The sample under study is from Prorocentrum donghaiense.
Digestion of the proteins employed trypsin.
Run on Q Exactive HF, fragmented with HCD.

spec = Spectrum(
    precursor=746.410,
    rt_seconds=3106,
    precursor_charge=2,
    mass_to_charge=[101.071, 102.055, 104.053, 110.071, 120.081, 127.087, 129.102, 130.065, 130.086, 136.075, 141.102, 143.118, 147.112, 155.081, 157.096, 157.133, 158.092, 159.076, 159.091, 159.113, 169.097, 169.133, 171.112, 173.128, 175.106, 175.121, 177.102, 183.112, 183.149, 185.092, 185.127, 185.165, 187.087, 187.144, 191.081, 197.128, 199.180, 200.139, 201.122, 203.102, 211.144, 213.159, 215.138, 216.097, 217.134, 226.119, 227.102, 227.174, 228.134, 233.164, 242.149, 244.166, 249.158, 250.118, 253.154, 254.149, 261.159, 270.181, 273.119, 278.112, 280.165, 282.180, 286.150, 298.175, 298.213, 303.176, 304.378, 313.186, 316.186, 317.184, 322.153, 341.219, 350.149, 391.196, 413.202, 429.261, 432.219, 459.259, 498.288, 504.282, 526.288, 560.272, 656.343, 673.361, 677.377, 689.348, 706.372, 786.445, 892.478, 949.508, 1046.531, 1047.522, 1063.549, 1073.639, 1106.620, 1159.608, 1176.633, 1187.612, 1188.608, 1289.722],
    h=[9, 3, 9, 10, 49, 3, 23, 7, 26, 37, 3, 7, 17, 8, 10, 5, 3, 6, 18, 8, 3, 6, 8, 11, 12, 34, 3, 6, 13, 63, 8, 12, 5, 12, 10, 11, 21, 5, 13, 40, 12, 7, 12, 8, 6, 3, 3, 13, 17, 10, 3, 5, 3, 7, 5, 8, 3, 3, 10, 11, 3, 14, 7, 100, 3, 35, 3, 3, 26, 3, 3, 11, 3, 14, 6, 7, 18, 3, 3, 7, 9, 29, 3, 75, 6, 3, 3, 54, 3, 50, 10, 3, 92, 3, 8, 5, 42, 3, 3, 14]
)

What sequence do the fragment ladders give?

Precursor: m/z 746.410; charge: 2+; neutral mass: 1490.805 Da.

Reading the y ions from the C-terminus, with water plus a proton (19.018) as the start:
y1 175.121: +156.103 = R
y2 303.176: +128.055 = Q
y3 432.219: +129.043 = E
y4 560.272: +128.053 = Q
y5 673.361: +113.089 = L/I
y6 786.445: +113.084 = L/I
y7 949.508: +163.063 = Y
y8 1063.549: +114.041 = N
y9 1176.633: +113.084 = L/I
y10 1289.722: +113.089 = L/I
The last y ion falls 202.09 short of MH+, which corresponds to a gap consistent with A + M, or C + V, or T + T

b ladder (N-terminus first), start = proton (1.007):
b2 203.102: +202.095 = a gap consistent with A + M, or C + V, or T + T
b3 316.186: +113.084 = L/I
b? 706.372: +390.186 = an unassigned stretch

That gives {202.095}LLNYLLQEQR; these steps do not settle the rest. I and L are not distinguished.

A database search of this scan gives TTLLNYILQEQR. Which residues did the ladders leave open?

The gap of 202.095 is TT, calculated 202.095.
Total: 1490.809 Da calculated, 1490.805 Da from the precursor.

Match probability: 0.99
Matched peaks:
m/z 101.071: Q immonium
m/z 102.055: E immonium
m/z 136.075: Y immonium
m/z 158.092: y_1-NH3+
m/z 175.106: a_2+
m/z 175.121: y_1+
m/z 185.092: b_2-H2O+
m/z 187.144: int(TL-CO)
m/z 197.128: int(TL-H2O)
m/z 199.180: int(LL-CO)
m/z 200.139: int(LN-CO)
m/z 203.102: b_2+
m/z 215.138: int(TL)
m/z 227.174: int(LL)
m/z 228.134: int(LN)
m/z 242.149: int(LQ)
m/z 250.118: int(NY-CO)
m/z 278.112: int(NY)
m/z 286.150: y_2-NH3+
m/z 298.175: b_3-H2O+
m/z 303.176: y_2+
m/z 316.186: b_3+
m/z 341.219: int(LLN)
m/z 391.196: int(LNY)
m/z 432.219: y_3+
m/z 504.282: int(LLNY)
m/z 526.288: b_5-NH3+
m/z 560.272: y_4+
m/z 673.361: y_5+
m/z 689.348: b_6-NH3+
m/z 706.372: b_6+
m/z 786.445: y_6+
m/z 949.508: y_7+
m/z 1046.531: y_8-NH3+
m/z 1063.549: y_8+
m/z 1159.608: y_9-NH3+
m/z 1176.633: y_9+
m/z 1289.722: y_10+